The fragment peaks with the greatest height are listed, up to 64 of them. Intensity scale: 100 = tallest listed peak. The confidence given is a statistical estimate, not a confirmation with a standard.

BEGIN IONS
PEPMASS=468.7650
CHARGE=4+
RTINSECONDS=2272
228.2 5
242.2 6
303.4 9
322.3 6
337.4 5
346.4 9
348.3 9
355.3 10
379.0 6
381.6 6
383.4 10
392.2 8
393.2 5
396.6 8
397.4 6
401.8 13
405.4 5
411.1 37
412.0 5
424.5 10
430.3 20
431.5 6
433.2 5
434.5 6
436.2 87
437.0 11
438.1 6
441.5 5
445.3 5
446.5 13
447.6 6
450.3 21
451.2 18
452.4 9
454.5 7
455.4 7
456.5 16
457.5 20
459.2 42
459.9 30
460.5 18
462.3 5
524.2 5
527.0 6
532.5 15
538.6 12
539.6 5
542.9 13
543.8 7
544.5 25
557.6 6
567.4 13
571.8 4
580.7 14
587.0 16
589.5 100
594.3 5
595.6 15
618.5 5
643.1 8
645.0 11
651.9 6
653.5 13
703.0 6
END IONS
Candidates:
* IKLLVQNQDEM(+15.99)LKAGR	very high
Chemical formula: C80H142N24O25S | Precursor error: +0.5 ppm | Measured neutral mass: 1871.031 Da | Residues whose order the peaks leave open: I1-K2, Q8-D9, M11-K13, A14-R16
Labelled peaks: y3+ 303.4 | y6++ 346.4 | y7++ 411.1 | y9++ 532.5 | y10++ 589.5 | y11++ 653.5 | y11+++ 436.2 | y12++ 703.0 | b2+ 242.2 | b3+ 355.3 | b5+ 567.4 | b6++ 348.3 | y8-H2O++ 459.2 | b4-H2O+ 450.3 | y5+ or y14+++ 544.5

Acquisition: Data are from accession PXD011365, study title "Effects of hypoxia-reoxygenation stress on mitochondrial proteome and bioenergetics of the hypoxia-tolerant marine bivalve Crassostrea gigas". The analysed material came from Magallana gigas. The protein sample was treated with trypsin for digestion. Fragmented by CID. MS2 resolution: low (0.5 m/z tolerance).